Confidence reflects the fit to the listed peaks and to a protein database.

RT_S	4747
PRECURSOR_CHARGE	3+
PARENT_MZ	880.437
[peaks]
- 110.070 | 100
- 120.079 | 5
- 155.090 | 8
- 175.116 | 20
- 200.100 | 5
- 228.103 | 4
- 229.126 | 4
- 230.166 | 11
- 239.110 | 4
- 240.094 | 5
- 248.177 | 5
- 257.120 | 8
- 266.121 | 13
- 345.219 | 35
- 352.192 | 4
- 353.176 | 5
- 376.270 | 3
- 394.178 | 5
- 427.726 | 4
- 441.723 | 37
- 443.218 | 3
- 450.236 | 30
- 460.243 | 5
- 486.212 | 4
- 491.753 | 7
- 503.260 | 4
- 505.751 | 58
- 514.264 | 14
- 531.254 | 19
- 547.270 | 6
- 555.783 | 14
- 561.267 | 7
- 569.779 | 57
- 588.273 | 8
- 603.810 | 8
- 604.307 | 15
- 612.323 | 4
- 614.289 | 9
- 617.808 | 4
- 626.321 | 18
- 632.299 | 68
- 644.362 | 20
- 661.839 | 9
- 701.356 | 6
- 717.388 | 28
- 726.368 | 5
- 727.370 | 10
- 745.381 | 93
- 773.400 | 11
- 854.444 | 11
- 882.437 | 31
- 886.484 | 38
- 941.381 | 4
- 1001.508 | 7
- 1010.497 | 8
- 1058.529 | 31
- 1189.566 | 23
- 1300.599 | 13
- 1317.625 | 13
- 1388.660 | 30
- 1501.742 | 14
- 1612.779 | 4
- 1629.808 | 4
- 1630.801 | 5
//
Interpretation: [TMT6plex]-DGETIHQQLAQMGDLEAIDVAR
Confidence in the match: near certain
Alternative assignments: none found
Elemental formula: C108[13C]4H184N31[15N]O39S; Calculated monoisotopic mass: 2638.3224 Da; Intensity explained: 86%; Bonds covered: 17 of 21; Protein: ADP-ribosylhydrolase ARH1 (Adprh, P54923); Position in protein: 34-55; Observed mass: 2638.289 Da; Residues the ladder does not order: D1-E3, A17-I18, V20-A21
Assigned peaks:
110.070,imm(H)
745.381,b5+
632.299,b4+
505.751,b7++
569.779,b8++
886.484,y8+
441.723,b6++
345.219,y3+
1058.529,y10+
882.437,b6+
1388.660,y13+
717.388,a5+
1189.566,y11+
644.362,y6+
175.116,y1+
531.254,b3+
626.321,b9++
604.307,a4+
1501.742,y14+
266.121,int. HQ
1317.625,y12+
1300.599,y12-NH3+
230.166,intact tag
773.400,y7+
854.444,a6+
727.370,b5-H2O+
661.839,b10++
614.289,b4-H2O+
257.120,int. QQ
1010.497,b7+
561.267,b8-NH3++
1001.508,y9+
394.178,int. HQQ
460.243,y4+
200.100,int. AQ
1630.801,y15+ isotope
1612.779,y15-NH3+
617.808,b9-NH3++
229.126,y2-NH3+
503.260,a3+
1629.808,y15+
352.192,int. TIH
443.218,y4-NH3+

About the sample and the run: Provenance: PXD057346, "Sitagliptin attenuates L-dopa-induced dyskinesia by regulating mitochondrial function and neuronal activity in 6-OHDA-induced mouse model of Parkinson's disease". Source organism: Mus musculus. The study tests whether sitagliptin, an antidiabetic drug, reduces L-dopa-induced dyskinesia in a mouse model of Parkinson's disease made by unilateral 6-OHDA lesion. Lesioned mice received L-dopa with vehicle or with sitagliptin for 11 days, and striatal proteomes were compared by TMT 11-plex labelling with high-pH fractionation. Recorded for this sample: run type: fraction series; material: striatum; mixed conditions: vehicle + L-dopa and sitagliptin + L-dopa; fraction: fraction 11. Protease: trypsin. Instrument = Orbitrap Exploris 240; fragmentation = HCD.